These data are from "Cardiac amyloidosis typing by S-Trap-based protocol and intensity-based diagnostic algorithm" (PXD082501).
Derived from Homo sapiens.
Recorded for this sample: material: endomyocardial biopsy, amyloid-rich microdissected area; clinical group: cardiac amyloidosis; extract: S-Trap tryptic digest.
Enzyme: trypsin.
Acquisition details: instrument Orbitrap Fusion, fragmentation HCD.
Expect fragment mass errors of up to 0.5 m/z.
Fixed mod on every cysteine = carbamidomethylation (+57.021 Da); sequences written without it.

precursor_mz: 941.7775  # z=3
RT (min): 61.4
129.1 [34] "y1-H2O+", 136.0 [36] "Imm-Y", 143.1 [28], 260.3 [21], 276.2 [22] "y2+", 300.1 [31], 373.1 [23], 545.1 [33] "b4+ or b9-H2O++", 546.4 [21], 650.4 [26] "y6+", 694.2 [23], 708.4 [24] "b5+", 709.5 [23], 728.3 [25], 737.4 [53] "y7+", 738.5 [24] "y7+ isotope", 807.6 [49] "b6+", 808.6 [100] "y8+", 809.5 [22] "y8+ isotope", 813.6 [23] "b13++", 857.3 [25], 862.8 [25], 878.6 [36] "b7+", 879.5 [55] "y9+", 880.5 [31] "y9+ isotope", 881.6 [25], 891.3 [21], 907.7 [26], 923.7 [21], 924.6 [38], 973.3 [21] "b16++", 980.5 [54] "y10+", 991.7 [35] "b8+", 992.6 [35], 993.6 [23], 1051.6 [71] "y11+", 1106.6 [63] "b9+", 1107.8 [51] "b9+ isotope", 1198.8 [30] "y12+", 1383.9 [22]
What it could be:
1. EK[Methyl]LCYVALDFENEM[Oxidation]ATAASSSSLEK [0.75]
2. E[Methyl]KLCYVALDFENEM[Oxidation]ATAASSSSLEK [0.10]